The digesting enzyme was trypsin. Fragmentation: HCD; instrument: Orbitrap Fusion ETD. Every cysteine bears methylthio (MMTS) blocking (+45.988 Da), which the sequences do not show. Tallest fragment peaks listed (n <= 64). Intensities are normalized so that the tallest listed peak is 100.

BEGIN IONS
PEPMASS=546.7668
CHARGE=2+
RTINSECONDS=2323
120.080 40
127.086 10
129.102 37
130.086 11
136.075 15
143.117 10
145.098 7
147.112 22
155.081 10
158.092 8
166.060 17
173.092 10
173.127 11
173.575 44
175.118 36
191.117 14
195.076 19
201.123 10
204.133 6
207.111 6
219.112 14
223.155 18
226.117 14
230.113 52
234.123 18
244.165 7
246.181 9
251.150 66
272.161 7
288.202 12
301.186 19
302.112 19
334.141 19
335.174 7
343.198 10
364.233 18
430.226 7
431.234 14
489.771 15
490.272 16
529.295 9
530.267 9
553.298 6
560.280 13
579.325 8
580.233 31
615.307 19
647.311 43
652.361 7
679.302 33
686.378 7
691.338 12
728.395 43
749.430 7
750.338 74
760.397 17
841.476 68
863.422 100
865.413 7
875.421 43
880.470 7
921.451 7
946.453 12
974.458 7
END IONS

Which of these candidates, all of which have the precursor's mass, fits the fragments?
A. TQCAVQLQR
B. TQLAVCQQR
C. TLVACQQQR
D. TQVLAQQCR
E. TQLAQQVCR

The peptide is TQLAVCQQR (B).

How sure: very strong
Assigned peaks: y1-NH3 at 158.092 | y1 at 175.118 | b2 at 230.113 | b3 at 343.198 | y3 at 431.234 | y4 at 580.233 | y5 at 679.302 | y6 at 750.338 | y7 at 863.422 | y8-NH3 at 974.458
Another precursor seems to contribute: FADLSEAANR, 2+, precursor 547.27. Ions: b2 at 219.112 | b3 at 334.141 | y5 at 560.280 | y6 at 647.311 | y7 at 760.397 | y8 at 875.421 | y9 at 946.453